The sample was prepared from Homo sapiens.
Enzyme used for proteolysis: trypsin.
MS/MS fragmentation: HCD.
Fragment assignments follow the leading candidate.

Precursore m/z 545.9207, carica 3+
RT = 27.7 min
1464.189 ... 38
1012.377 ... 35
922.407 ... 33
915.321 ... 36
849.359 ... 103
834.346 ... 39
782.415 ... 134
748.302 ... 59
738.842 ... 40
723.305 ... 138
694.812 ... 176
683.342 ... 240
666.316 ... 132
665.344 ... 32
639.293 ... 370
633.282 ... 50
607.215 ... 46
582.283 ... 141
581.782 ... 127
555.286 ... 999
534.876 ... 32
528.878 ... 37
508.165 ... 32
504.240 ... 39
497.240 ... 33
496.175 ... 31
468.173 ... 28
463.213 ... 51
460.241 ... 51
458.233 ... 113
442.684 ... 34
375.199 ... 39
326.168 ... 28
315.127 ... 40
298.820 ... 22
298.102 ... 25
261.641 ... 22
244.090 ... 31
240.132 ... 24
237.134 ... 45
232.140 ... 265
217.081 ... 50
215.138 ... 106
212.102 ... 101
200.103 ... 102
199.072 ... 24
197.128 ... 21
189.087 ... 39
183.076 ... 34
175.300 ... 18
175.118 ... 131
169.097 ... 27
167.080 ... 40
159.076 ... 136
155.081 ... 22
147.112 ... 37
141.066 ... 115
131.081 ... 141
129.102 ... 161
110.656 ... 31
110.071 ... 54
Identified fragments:
* 175.12 = y1
* 232.14 = y2
* 458.23 = y4
* 555.29 = y5
* 683.34 = y6
* 782.42 = y7
* 460.24 = y8++
* 581.78 = y11++
* 639.29 = y12++
* 738.84 = y14++
* 159.08 = b2
* 665.34 = y6-H2O
* 666.32 = y6-NH3
* 694.81 = y13-NH3++
* 141.07 = b2-H2O
* 212.10 = b3-H2O
* 131.08 = a2
* 200.10 = int(AQ)
* 237.13 = int(HV)
* 244.09 = int(QD)
* 315.13 = int(AQD)
* 110.07 = imm(H)
* 582.28 = y11++ M+1
Candidate sequences:
1. ASAQDAGDHVQPPEGR as its M+1 isotope (fairly confident, 90%)
Modified residues: none; Molecular formula: C66H103N23O26; Monoisotopic mass: 1633.7445 Da; Explained intensity: 69%; Bond coverage: 10 of 15; Precursor neutral mass: 1634.740 Da (M+1 peak); Residues whose order the peaks leave open: A1-S2, A3-Q4, A6-D8, P13-E14